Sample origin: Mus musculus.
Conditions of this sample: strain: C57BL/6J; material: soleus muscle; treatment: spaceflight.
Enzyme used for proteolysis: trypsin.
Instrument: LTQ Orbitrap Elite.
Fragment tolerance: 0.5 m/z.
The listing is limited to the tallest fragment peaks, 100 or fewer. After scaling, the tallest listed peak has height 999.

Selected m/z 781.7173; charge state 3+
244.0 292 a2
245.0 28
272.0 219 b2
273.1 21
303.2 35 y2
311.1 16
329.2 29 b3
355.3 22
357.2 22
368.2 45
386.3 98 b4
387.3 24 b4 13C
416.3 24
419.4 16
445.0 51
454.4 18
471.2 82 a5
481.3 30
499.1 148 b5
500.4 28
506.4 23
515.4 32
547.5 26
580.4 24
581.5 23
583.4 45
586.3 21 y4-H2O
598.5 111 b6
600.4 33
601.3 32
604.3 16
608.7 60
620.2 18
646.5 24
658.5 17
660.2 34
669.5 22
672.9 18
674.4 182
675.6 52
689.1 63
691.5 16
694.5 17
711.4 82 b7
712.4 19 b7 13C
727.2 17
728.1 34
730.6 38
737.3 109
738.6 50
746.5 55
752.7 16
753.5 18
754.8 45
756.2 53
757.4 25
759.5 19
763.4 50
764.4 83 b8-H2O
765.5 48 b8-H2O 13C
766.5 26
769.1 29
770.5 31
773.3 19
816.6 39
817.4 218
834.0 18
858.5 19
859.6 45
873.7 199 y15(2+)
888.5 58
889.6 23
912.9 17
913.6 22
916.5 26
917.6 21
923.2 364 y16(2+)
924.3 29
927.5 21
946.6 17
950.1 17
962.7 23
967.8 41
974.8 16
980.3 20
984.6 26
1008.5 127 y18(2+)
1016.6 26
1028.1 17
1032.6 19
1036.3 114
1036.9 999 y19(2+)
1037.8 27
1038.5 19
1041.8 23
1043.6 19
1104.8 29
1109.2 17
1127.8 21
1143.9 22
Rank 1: (cam)-DVGGIVLANAC(cam)GPC(cam)IGQWDRK
Conf.: tentative, 50%
Runners-up: D(cam)VGGIVLANAC(cam)GPC(cam)IGQWDRK - doubtful, 20%; anything else - doubtful, 30%
The peaks do not settle the modification site.
Measured neutral mass: 2342.130 Da